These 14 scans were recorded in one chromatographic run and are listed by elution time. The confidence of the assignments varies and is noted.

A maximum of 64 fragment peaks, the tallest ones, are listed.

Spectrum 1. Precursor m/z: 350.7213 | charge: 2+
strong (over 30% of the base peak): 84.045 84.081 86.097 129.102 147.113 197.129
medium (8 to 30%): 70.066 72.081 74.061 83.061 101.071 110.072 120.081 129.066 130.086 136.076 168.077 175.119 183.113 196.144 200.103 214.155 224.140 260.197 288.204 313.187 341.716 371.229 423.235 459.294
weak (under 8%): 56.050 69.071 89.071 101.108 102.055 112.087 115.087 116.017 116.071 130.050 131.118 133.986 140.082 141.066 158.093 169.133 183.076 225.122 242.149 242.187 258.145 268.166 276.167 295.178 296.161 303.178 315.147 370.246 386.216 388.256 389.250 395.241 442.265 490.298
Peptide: (cam)-ALAIGAK
How sure: 75%
Matched peaks: y1 (147.113), y4 (388.256), y5 (459.294), b1 (129.066), b2 (242.149), b3 (313.187), y1-H2O (129.102), y1-NH3 (130.086), y3-NH3 (258.145), y4-H2O (370.246), y4-NH3 (371.229), y5-NH3 (442.265), b2-H2O (224.140), b3-H2O (295.178), a1 (101.071), a2 (214.155), prec-H2O^2 (341.716), imm K-NH3 (84.081), imm L/I (86.097), imm K (101.108)

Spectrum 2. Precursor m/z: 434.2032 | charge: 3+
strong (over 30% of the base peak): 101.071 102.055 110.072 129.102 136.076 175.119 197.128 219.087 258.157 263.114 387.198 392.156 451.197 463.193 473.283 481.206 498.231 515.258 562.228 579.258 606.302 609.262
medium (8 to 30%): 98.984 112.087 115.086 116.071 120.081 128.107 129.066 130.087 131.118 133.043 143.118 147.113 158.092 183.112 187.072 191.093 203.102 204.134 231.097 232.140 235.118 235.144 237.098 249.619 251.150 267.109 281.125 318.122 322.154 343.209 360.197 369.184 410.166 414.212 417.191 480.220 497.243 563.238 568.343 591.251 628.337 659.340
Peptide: (ac)-THEAQIQEM(ox)R
How sure: 90%
Matched peaks: y1 (175.119), y2 (322.154), y3 (451.197), y4 (579.258), b2 (281.125), b3 (410.166), b4 (481.206), b5 (609.262), y1-NH3 (158.092), y2-CH4SO (258.157), y3-CH4SO (387.198), y4-CH4SO (515.258), y4-NH3 (562.228), y5-CH4SO (628.337), b2-H2O (263.114), b3-H2O (392.156), b4-H2O (463.193), b5-H2O (591.251), b7-NH3^2 (417.191), a1 (116.071), imm Q (101.071), imm E (102.055), imm H (110.072), imm R-NH3 (112.087)

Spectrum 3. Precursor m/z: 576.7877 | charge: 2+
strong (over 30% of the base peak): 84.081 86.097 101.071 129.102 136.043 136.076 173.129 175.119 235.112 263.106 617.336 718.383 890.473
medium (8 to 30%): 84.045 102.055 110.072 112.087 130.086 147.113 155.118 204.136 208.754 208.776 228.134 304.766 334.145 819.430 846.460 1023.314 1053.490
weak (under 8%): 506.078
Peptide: VM(diox)ATTGGTNLR
How sure: 90%
Matched peaks: y1 (175.119), y6 (617.336), y7 (718.383), y8 (819.430), y9 (890.473), y10 (1053.490), b2 (263.106), b3 (334.145), a2 (235.112), int. NL (228.134), imm L/I (86.097), imm R-NH3 (112.087)

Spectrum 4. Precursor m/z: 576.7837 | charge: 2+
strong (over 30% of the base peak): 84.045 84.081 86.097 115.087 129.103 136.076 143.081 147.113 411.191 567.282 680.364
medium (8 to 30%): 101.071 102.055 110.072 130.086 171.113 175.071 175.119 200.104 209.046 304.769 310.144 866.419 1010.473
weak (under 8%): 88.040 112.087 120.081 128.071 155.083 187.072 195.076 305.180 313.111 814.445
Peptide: AAGSGELGVTM(diox)K
How sure: 90%
Matched peaks: y1 (147.113), y2 (310.144), y3 (411.191), y5 (567.282), y6 (680.364), y8 (866.419), y10 (1010.473), b2 (143.081), b3 (200.104), y1-H2O (129.103), y1-NH3 (130.086), a2 (115.087), int. LG (171.113), int. GE (187.072), imm E-H2O (84.045), imm K-NH3 (84.081), imm L/I (86.097), imm E (102.055)

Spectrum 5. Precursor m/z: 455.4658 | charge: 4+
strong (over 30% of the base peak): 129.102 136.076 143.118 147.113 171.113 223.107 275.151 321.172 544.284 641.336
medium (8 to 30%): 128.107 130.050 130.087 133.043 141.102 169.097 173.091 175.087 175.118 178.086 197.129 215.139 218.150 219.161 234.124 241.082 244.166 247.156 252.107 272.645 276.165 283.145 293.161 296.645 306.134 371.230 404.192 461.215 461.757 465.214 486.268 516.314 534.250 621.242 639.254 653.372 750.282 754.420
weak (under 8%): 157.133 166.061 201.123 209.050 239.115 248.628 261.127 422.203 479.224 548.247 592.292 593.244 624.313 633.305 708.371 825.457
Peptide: (ac)-IHEGC(cam)EEPATHNALAK
How sure: 90%
Matched peaks: y1 (147.113), y2 (218.150), y5 (516.314), y6 (653.372), y7 (754.420), y8 (825.457), y9^2 (461.757), b2 (293.161), b3 (422.203), b4 (479.224), b5 (639.254), y1-H2O (129.102), y1-NH3 (130.087), y2-NH3 (201.123), b2-H2O (275.151), b3-H2O (404.192), b4-H2O (461.215), b5-H2O (621.242), b6-H2O (750.282), a1 (128.107), imm C(cam) (133.043)

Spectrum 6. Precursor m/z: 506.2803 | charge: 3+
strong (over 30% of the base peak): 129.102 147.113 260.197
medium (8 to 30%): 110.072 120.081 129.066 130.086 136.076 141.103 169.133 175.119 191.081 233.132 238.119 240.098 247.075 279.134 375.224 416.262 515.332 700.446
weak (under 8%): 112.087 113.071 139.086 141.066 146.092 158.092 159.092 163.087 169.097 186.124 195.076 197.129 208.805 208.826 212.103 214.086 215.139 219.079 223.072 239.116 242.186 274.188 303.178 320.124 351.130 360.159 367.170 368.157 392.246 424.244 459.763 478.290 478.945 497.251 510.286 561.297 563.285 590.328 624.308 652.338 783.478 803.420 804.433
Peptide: QQQLTAM(ox)K(cam)VIQR
How sure: 45%
Could also be: QQQLTAM(ox)K(cam)VLQR - 45%
Matched peaks, assuming the first: y1 (175.119), y2 (303.178), y3 (416.262), y4 (515.332), y5 (700.446), y6^2 (424.244), y7^2 (459.763), y8^2 (510.286), y1-NH3 (158.092), y6-CH4SO (783.478), y6-CH4SO^2 (392.246), y8-CH4SO^2 (478.290), b2-H2O (239.116), b2-NH3 (240.098), b3-H2O (367.170), b3-NH3 (368.157), b6-H2O (652.338), imm R-NH3 (112.087)

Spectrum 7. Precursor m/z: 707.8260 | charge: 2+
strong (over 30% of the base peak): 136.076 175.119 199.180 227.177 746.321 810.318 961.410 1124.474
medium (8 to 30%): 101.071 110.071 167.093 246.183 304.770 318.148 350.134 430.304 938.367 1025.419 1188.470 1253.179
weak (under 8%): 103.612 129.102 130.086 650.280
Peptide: ILYSQC(cam)GD(cam)VM(ox)R
How sure: 70%
Matched peaks: y1 (175.119), y5 (650.280), y6 (810.318), y7 (938.367), y8 (1025.419), y9 (1188.470), b2 (227.177), y6-CH4SO (746.321), y8-CH4SO (961.410), y9-CH4SO (1124.474), a2 (199.180), imm Q (101.071), imm Y (136.076)

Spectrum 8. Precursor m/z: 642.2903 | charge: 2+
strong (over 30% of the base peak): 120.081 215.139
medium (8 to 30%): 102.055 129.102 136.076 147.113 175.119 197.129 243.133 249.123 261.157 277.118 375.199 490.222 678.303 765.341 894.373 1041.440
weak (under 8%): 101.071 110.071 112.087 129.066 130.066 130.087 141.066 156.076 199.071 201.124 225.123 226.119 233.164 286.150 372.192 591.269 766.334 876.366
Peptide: ELFESSTN(deam)NNK
How sure: 90%
Could also be: ELFESSTNN(deam)NK - 5%
Matched peaks, assuming the first: y1 (147.113), y2 (261.157), y3 (375.199), y4 (490.222), y5 (591.269), y6 (678.303), y7 (765.341), y8 (894.373), y9 (1041.440), b2 (243.133), y1-H2O (129.102), y1-NH3 (130.087), y8-H2O (876.366), b2-H2O (225.123), b3-H2O (372.192), a1 (102.055), a2 (215.139), int. FE-CO (249.123), int. FE (277.118), imm F (120.081)

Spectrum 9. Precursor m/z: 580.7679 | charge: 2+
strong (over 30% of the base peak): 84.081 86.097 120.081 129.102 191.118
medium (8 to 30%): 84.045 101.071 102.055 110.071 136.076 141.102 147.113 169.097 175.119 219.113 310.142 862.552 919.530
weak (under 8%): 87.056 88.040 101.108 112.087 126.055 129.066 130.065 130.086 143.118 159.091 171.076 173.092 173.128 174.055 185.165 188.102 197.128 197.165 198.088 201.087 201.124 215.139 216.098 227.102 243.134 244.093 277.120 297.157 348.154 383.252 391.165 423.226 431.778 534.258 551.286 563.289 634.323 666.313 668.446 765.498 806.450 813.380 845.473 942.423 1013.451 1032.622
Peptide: FAEFDQIM(diox)K
How sure: 90%
Matched peaks: y1 (147.113), y2 (310.142), y3 (423.226), y4 (551.286), y5 (666.313), y6 (813.380), y7 (942.423), y8 (1013.451), b2 (219.113), b3 (348.154), y1-H2O (129.102), y1-NH3 (130.086), y4-NH3 (534.258), a2 (191.118), int. AE-CO (173.092), int. AE (201.087), int. DQ-CO (216.098), int. DQ (244.093), int. EF (277.120), imm E-H2O (84.045), imm K-NH3 (84.081), imm L/I (86.097), imm D (88.040), imm Q (101.071), imm K (101.108), imm E (102.055), imm F (120.081)

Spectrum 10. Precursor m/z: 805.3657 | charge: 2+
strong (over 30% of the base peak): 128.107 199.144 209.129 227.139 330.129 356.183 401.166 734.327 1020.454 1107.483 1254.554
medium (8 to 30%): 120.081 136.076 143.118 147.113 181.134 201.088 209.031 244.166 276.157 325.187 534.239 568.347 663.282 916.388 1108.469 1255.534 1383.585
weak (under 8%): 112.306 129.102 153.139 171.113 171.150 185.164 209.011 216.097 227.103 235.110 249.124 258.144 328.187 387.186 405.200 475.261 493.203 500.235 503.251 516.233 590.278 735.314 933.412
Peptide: (ac)-LAEFSSQAAEEEEK
How sure: 85%
Matched peaks: y1 (147.113), y2 (276.157), y3 (405.200), y4 (534.239), y5 (663.282), y6 (734.327), y8 (933.412), y9 (1020.454), y10 (1107.483), y11 (1254.554), y12 (1383.585), b2 (227.139), b3 (356.183), b4 (503.251), b5 (590.278), y1-H2O (129.102), y2-H2O (258.144), y3-H2O (387.186), y4-H2O (516.233), y8-NH3 (916.388), b2-H2O (209.129), a1 (128.107), a2 (199.144), a3 (328.187), int. AE (201.088), int. SQ (216.097), int. FS (235.110), int. AEE (330.129), int. AAEE (401.166), imm F (120.081)

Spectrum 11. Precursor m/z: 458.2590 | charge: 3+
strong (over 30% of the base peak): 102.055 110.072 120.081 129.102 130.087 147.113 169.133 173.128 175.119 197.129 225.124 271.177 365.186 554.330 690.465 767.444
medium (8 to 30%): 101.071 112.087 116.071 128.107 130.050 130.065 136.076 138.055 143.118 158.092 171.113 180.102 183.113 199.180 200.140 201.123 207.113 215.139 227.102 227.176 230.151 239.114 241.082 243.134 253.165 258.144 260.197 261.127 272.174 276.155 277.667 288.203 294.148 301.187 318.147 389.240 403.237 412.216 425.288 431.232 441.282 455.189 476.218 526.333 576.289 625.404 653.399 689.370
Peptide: (ac)-LRLEVNLQAM(ox)K
How sure: 55%
Matched peaks: y1 (147.113), y2 (294.148), y3 (365.186), b3 (425.288), b4 (554.330), b4^2 (277.667), b5 (653.399), b6 (767.444), y1-H2O (129.102), y1-NH3 (130.087), y2-CH4SO (230.151), y3-CH4SO (301.187), y4-NH3 (476.218), a1 (128.107), a4 (526.333), a5 (625.404), imm Q (101.071), imm E (102.055), imm R-NH3 (112.087)

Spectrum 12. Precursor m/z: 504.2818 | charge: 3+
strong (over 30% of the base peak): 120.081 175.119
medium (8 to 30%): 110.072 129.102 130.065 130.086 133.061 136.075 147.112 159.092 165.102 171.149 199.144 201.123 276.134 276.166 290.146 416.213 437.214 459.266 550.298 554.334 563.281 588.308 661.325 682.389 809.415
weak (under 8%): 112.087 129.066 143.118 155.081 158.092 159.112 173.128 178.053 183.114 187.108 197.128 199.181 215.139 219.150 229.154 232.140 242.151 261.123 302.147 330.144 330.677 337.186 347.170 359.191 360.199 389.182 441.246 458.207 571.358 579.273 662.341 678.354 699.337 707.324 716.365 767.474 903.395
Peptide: (ac)-RLELQLQEVQGR
How sure: 85%
Matched peaks: y1 (175.119), y2 (232.140), y3 (360.199), y4 (459.266), y5 (588.308), y6 (716.365), b3 (441.246), b4 (554.334), b5 (682.389), y1-NH3 (158.092), y6-NH3 (699.337), imm R-NH3 (112.087)

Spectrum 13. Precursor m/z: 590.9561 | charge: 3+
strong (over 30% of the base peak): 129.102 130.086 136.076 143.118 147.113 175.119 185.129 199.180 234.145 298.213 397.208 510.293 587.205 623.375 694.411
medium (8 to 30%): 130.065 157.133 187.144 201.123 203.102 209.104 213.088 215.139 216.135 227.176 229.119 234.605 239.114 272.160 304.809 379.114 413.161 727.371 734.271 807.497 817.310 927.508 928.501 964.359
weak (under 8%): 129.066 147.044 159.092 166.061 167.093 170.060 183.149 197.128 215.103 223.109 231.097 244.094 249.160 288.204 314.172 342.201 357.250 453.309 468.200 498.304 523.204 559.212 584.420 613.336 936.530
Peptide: not identified

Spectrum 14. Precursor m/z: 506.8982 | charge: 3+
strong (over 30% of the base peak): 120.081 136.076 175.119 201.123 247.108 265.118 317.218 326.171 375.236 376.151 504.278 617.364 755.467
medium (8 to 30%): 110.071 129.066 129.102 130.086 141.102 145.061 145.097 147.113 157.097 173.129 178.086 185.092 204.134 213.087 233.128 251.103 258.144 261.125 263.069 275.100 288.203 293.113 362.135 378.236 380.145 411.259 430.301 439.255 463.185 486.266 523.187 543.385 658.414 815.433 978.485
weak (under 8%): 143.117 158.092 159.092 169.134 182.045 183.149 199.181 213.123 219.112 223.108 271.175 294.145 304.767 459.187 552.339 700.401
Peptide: (ac)-SYSPYDM(ox)LESIR
How sure: 90%
Matched peaks: y1 (175.119), y2 (288.203), y3 (375.236), y4 (504.278), y5 (617.364), b2 (293.113), b3 (380.145), y1-NH3 (158.092), y2-NH3 (271.175), y4-H2O (486.266), y6-CH4SO (700.401), y8-CH4SO (978.485), b2-H2O (275.100), b3-H2O (362.135), b4-H2O (459.187), a2 (265.118), int. PYD (376.151), int. SPYD (463.185), int. PYDM(ox) (523.187), imm Y (136.076)

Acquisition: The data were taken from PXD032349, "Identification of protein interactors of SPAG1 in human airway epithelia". Organism: Homo sapiens. Proteins were subjected to digestion with trypsin. The peptide ions were fragmented by HCD; the mass spectrometer was Q Exactive HF.